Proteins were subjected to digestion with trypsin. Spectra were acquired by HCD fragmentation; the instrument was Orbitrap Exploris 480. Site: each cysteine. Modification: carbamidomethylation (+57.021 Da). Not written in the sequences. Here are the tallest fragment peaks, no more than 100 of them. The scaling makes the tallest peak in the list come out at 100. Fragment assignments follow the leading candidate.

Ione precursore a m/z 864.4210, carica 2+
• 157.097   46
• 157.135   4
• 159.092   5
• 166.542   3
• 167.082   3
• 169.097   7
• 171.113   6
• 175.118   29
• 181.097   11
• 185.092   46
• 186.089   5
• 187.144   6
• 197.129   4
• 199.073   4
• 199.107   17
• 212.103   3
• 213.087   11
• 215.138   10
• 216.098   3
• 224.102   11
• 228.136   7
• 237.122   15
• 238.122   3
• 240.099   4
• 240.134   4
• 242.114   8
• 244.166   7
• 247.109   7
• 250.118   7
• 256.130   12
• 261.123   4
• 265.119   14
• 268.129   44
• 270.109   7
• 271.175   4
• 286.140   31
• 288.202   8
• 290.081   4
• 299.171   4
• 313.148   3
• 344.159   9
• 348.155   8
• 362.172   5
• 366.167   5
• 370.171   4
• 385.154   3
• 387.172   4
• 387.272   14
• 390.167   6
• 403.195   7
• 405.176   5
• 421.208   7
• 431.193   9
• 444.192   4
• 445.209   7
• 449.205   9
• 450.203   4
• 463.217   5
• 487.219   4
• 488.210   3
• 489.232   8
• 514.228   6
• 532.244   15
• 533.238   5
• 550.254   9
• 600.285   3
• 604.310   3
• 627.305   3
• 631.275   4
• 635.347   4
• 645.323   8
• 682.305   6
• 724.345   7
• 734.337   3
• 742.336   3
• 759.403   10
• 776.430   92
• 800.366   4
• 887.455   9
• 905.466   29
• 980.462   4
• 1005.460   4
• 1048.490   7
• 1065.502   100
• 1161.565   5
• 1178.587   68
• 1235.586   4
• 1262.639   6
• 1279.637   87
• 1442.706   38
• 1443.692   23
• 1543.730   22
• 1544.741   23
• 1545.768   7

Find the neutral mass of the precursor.
Mass (neutral) 1726.827 Da, computed as (m/z − 1.00728) × 2.

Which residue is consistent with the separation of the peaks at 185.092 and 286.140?
The residue mass of threonine (T) is 101.048, which matches the gap of 101.048.

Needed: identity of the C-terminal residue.
Arginine, R.

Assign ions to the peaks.
175.118 y1, 288.202 y2, 387.272 y3, 776.430 y6, 905.466 y7, 1065.502 y8, 1178.587 y9, 1279.637 y10, 1442.706 y11, 1543.730 y12, 185.092 b2, 286.140 b3, 449.205 b4, 550.254 b5, 271.175 y2-NH3, 759.403 y6-NH3, 887.455 y7-H2O, 1048.490 y8-NH3, 1161.565 y9-NH3, 167.082 b2-H2O, 268.129 b3-H2O, 431.193 b4-H2O, 532.244 b5-H2O, 645.323 b6-H2O, 157.097 a2, 421.208 a4, 171.113 internal PT-CO, 181.097 internal PT-H2O, 187.144 internal TL-CO, 197.129 internal TL-H2O, 199.107 internal PT, 215.138 internal TL, 237.122 internal TY-CO, 247.109 internal TY-H2O, 261.123 internal PY, 265.119 internal TY, 290.081 internal CE, 344.159 internal PTY-H2O, 348.155 internal TYT-H2O, 362.172 internal PTY, 366.167 internal TYT, 390.167 internal EPY, 463.217 internal PTYT, 489.232 internal PYEV, 1544.741 y12 13C

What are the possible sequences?
SPTYTLCEPYEVLR (confidence 99%)

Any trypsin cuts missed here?
Count: 0.

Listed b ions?
b2, b3, b4 and b5.

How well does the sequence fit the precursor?
Calc. m/z 864.4191, error +2.2 ppm.

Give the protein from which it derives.
tRNA threonylcarbamoyladenosine biosynthesis protein TsaE (Rmet_0525, Q1LR15), residues 67 to 80.